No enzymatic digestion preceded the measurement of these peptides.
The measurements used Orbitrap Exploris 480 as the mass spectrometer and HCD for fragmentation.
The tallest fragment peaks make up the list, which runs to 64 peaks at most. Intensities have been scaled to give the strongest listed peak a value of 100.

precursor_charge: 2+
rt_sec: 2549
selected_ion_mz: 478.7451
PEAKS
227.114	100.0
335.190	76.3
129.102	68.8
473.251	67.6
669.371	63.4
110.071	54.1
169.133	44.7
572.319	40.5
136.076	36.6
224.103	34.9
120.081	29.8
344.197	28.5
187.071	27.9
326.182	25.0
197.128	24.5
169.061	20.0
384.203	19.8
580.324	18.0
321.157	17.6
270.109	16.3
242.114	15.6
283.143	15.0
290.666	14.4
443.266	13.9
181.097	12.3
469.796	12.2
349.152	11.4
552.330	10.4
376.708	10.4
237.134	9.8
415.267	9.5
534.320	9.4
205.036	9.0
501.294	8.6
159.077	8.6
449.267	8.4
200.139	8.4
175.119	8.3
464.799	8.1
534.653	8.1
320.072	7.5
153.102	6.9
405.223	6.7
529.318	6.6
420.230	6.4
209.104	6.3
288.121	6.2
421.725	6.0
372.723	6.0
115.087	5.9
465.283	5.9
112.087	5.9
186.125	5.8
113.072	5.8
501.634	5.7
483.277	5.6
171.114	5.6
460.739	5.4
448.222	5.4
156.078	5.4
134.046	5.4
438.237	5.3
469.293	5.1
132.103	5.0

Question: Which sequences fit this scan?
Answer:
1) EGTPVFVHA - high

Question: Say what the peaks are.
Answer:
- 110.071: H immonium
- 120.081: F immonium
- 159.077: a(2)
- 169.061: b(2)-H2O
- 169.133: internal PV-CO
- 187.071: b(2)
- 197.128: internal PV
- 209.104: y(2)-H2O
- 227.114: y(2)
- 237.134: internal VH
- 270.109: b(3)-H2O
- 288.121: b(3)
- 326.182: y(3)
- 335.190: y(6)^2
- 344.197: internal PVF
- 376.708: y(7)-H2O^2
- 384.203: internal FVH
- 405.223: y(8)-H2O^2
- 443.266: internal PVFV
- 473.251: y(4)
- 572.319: y(5)
- 580.324: internal PVFVH
- 669.371: y(6)

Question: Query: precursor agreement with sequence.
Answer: m/z calculated: 478.7454. Resulting error: -0.7 ppm.

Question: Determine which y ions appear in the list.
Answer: y2, y3, y4, y5 and y6.

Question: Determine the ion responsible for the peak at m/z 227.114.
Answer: The signal at m/z 227.114 is annotated y(2): the last 2 residues (HA), charge 1+.